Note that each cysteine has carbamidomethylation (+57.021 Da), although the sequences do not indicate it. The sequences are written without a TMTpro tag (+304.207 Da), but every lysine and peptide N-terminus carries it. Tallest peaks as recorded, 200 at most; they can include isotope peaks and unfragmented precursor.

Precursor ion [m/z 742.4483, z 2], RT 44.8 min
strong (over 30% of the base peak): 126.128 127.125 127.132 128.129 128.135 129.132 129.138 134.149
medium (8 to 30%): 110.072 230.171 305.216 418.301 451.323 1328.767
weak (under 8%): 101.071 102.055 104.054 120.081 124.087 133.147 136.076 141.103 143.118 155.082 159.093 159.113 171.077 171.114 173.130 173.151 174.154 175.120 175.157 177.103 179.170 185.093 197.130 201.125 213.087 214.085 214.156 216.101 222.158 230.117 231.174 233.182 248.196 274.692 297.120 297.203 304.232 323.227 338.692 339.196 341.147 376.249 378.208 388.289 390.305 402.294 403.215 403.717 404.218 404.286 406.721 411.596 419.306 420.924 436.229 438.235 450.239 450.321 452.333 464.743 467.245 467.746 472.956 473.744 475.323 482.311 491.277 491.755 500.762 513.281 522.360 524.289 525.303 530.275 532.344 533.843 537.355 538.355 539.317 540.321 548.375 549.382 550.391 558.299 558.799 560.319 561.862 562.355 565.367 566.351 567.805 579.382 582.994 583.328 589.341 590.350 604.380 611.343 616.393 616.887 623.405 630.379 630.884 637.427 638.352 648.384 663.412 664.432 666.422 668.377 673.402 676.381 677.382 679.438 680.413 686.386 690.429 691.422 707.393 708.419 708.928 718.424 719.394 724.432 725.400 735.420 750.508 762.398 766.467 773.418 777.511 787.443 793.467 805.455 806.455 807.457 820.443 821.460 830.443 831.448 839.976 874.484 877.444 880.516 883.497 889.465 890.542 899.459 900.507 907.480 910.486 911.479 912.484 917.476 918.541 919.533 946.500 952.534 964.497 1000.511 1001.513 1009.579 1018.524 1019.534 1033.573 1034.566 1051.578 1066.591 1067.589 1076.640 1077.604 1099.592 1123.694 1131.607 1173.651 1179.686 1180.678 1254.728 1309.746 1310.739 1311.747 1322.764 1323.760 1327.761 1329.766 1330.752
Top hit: LGGWSLDK - 99%
Mods: only the fixed ones
Molecular formula: C56[13C]14H112N12[15N]4O18
Error: +8.7 ppm
Matched intensity: 73%
Precursor neutral mass: 1482.882 Da
Identified fragments:
127.125,tag reporter
128.135,tag reporter
128.129,tag reporter
129.138,tag reporter
126.128,tag reporter
127.132,tag reporter
134.149,tag reporter
129.132,tag reporter
451.323,y1
305.216,cleaved tag
418.301,b1
390.305,a1
1033.573,b7
1066.591,y7
805.455,b5
690.429,a4
566.351,y2
718.424,b4
766.467,y4
532.344,b3
133.147,tag reporter
679.438,y3
475.323,b2
918.541,b6
159.093,W immonium
787.443,b5-H2O
806.455,b5 M+1
1067.589,y7 M+1
419.306,b1 M+1
890.542,a6
807.457,b5 M+2
Further peaks fit a co-eluting peptide: FSFSGSTLVSSSADPK (3+, m/z 742.41): b2 539.317, y2 548.375, b3 686.386, b4 773.418, b5 830.443, b6 917.476, b7 1018.524, b8 1131.607

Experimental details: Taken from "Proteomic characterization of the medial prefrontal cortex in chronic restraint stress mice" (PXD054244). The biological material was derived from Mus musculus. Enzyme: trypsin. Instrument used: Orbitrap Fusion Lumos.